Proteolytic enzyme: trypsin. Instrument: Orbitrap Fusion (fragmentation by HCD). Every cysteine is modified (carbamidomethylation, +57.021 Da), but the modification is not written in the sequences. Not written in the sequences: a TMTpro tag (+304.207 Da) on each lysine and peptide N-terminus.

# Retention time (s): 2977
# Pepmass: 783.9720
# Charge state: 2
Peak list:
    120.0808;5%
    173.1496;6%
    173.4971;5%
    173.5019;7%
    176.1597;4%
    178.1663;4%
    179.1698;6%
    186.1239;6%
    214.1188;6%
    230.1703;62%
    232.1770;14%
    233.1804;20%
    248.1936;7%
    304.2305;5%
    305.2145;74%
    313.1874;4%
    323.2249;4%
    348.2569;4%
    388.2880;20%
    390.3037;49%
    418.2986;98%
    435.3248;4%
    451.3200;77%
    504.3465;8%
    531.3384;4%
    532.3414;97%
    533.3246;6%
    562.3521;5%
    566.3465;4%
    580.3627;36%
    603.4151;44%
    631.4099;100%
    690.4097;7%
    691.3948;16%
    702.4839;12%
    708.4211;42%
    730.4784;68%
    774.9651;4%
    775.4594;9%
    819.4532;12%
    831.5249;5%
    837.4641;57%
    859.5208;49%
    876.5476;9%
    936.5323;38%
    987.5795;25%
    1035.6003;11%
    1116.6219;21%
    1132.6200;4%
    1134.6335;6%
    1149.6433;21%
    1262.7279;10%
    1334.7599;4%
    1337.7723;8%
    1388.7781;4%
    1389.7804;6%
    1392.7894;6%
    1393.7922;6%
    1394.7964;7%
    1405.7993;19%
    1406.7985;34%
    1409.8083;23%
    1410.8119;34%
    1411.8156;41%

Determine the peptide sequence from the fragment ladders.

With m/z 783.9720 and charge 2+, the precursor has a neutral mass of 1565.929 Da.

Starting from water plus a proton (19.018), the y series reads from the C-terminus:
y1 451.3200: +432.3022 = K(+304.21)
y2 580.3627: +129.0427 = E
y3 708.4211: +128.0584 = Q
y4 837.4641: +129.0430 = E
y5 936.5323: +99.0682 = V
y6 1035.6003: +99.0680 = V
y7 1149.6433: +114.0430 = N
Step from the last y ion to MH+: 417.29 = L/I with the terminal +304.21

b ladder, read from the N-terminal end, beginning with a proton (1.007):
b1 418.2986: +417.2913 = L/I with the terminal +304.21
b2 532.3414: +114.0428 = N
b3 631.4099: +99.0685 = V
b4 730.4784: +99.0685 = V
b5 859.5208: +129.0424 = E
b6 987.5795: +128.0587 = Q
b7 1116.6219: +129.0424 = E
Last b ion to whole peptide (MH+, less water): 432.30 = K(+304.21)

The assignment is LNVVEQEK, and calculation gives its mass as 1565.927 Da. The steps do not tell L from I, so the letters chosen there are not shown by the ladders.

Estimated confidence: confident, 99%
Fragment assignments: 631.4099 = b3 | 418.2986 = b1 | 532.3414 = b2 | 451.3200 = y1 | 305.2145 = tag ion | 730.4784 = b4 | 837.4641 = y4 | 390.3037 = a1 | 859.5208 = b5 | 603.4151 = a3 | 708.4211 = y3 | 936.5323 = y5 | 580.3627 = y2 | 987.5795 = b6 | 1149.6433 = y7 | 1116.6219 = b7 | 691.3948 = y3-NH3 | 819.4532 = y4-H2O | 702.4839 = a4 | 1035.6003 = y6 | 775.4594 = prec-NH3 2+ | 504.3465 = a2 | 690.4097 = y3-H2O | 186.1239 = int NV-CO | 214.1188 = int NV | 562.3521 = y2-H2O | 831.5249 = a5 | 774.9651 = prec-H2O 2+ | 313.1874 = int NVV | 1132.6200 = y7-NH3